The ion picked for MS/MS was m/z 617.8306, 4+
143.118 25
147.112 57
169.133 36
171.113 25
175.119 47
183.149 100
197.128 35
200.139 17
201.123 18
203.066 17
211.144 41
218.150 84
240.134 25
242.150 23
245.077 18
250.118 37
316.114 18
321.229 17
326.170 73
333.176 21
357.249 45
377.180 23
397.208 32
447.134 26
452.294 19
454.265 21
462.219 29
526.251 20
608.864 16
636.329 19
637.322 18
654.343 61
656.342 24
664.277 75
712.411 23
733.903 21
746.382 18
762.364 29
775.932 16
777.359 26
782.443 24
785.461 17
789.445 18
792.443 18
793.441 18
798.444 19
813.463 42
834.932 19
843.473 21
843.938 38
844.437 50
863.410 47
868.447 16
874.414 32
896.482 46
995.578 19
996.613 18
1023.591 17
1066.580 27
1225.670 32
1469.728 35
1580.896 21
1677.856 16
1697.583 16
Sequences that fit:
* KPLDAEKPVVRPYTPISDEDAK, 90%
Mass error: -1.0 ppm; Matched intensity: 45%; Bond coverage: 10 of 21; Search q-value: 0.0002; Source protein: NADH-cytochrome b5 reductase (MMYC01_202875, A0A175W9F5); Location: 141-162; Taxon: Madurella mycetomatis; Measured neutral mass: 2467.293 Da; Termini: one end was not made by the enzyme; Order taken from the database: K1-D4, A5-E6, P8-T14, S17-D18
Peak annotations: y1 = 147.112 | y2-H2O = 200.139 | y2-NH3 = 201.123 | y2 = 218.150 | internal-DAE = 316.114 | b3-H2O = 321.229 | internal-PLD = 326.170 | y3 = 333.176 | internal-PLDA = 397.208 | internal-SDED = 447.134 | internal-PVVR = 452.294 | b4 = 454.265 | y4 = 462.219 | internal-PLDAE = 526.251 | b6-H2O = 636.329 | b6-NH3 = 637.322 | b6 = 654.343 | y6 = 664.277 | internal-PVVRPY = 712.411 | y7 = 777.359 | b7 = 782.443 | b14-NH3 2+ = 789.445 | y15-H2O 2+ = 834.932 | y15 2+ = 843.938 | y15 2+ isotope = 844.437 | y8 = 874.414

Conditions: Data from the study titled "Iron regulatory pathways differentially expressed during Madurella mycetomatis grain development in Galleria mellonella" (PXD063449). Sampled organism(s): Madurella mycetomatis. Experimental condition: strain: MM55; material: mycelia; treatment: iron limitation; time: 7 days; medium: iron-deplete yeast nitrogen base with glucose and glutamine, pH 6.5; extract: SDS lysate, FASP tryptic digest. The enzyme used for digestion was trypsin. Instrument and fragmentation method: Q Exactive, HCD.